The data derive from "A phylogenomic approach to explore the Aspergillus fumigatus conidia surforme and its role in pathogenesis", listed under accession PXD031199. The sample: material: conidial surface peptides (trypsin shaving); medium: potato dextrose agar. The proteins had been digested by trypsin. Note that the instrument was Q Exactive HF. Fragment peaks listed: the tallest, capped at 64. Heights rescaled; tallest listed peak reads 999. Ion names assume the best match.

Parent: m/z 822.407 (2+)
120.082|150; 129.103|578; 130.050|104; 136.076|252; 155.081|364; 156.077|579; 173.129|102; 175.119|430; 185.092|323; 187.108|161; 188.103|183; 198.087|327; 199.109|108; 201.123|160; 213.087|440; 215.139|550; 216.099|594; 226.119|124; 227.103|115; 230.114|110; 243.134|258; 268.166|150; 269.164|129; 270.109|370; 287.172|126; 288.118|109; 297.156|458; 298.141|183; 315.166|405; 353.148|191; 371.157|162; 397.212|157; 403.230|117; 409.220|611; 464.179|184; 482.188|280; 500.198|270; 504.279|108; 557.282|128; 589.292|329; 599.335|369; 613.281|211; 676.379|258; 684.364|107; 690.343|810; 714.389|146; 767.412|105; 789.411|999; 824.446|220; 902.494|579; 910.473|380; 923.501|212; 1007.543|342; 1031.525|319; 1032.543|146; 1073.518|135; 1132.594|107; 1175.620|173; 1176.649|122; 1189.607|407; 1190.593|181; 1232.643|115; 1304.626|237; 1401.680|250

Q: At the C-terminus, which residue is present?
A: Residue: arginine (R).

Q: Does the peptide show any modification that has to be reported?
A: Modifications to report: none.

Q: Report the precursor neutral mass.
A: Subtract 1.00728 from the m/z and multiply the result by 2: 1642.799 Da.

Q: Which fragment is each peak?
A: y(1) +R at 175.12 | y(3) +VE at 403.23 | y(5) +GE at 589.29 | y(6) +T at 690.34 | y(7) +V at 789.41 | y(8) +I at 902.49 | y(9) +E at 1031.53 | y(10) +T at 1132.59 | y(11) +G at 1189.61 | y(12) +D at 1304.63 | y(13) +P at 1401.68 | b(2) +IE at 243.13 | b(6) at 613.28 | a(2) at 215.14 | internal-PDG at 270.11 | internal-GTE at 288.12 | internal-PDGT at 371.16 | internal-PDGTE at 500.20

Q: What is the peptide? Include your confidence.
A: IEPDGTEIVTGEVER
Confidence: 99%

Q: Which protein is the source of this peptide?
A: Uncharacterized protein (ALT_0287, A0AAN4PBG3, Aspergillus lentulus), residues 28 to 42.

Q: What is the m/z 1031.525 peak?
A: The peak at m/z 1031.525 is assigned to y(9), which represents the last 9 residues (EIVTGEVER), charge 1+.

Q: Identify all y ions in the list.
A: y1, y3, y5, y6, y7, y8, y9, y10, y11, y12 and y13.

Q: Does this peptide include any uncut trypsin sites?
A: There are none.